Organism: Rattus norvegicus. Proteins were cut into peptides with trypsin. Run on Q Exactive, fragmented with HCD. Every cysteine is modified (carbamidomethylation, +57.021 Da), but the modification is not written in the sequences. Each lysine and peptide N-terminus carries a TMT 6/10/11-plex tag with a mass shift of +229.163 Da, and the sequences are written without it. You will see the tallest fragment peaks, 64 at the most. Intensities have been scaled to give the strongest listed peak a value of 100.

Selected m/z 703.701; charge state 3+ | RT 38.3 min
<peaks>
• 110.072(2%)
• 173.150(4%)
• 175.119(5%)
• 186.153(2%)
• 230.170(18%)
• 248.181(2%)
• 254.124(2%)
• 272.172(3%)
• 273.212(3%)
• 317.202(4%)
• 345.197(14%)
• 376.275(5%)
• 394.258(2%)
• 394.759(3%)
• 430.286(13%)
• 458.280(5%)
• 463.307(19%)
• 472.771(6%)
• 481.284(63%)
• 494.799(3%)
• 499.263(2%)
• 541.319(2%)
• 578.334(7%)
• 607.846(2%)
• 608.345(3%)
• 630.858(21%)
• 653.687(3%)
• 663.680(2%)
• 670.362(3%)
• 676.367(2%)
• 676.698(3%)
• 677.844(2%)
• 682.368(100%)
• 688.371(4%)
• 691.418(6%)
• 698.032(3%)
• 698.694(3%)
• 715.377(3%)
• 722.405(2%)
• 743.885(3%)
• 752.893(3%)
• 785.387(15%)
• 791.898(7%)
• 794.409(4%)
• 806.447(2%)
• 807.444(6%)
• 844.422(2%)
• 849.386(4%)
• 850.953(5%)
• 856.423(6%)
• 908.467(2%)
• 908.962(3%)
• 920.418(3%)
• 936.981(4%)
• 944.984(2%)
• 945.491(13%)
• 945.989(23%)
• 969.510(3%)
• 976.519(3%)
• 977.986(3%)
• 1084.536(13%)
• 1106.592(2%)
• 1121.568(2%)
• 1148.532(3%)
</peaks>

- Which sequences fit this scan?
  DIM[Oxidation]EDAIDNRLDSK
Estimated confidence: firm, 99%

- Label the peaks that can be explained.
  230.170  tag ion
317.202  a1
345.197  b1
376.275  y1
430.286  a2
458.280  b2
463.307  y2
472.771  y6-NH3^2+
481.284  y6^2+
499.263  IDNR internal
541.319  b3-CH4SO
578.334  y3
630.858  y9^2+
670.362  b4-CH4SO
682.368  parent-CH4SO^3+
688.371  y10^2+
691.418  y4
698.032  parent-NH3^3+
743.885  y11-H2O^2+
752.893  y11^2+
785.387  b5-CH4SO
849.386  b5
856.423  b6-CH4SO
920.418  b6
969.510  b7-CH4SO
1084.536  b8-CH4SO
1148.532  b8

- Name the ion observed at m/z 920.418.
  The identity of the m/z 920.418 peak is b6: the first 6 residues (DIMEDA), charge 1+.

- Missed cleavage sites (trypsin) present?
  Missed cleavages: 1; C-terminal to R10.

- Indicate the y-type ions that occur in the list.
  y1, y2, y3, y4, y6, y9, y10 and y11.

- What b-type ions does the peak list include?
  b1, b2, b5, b6 and b8.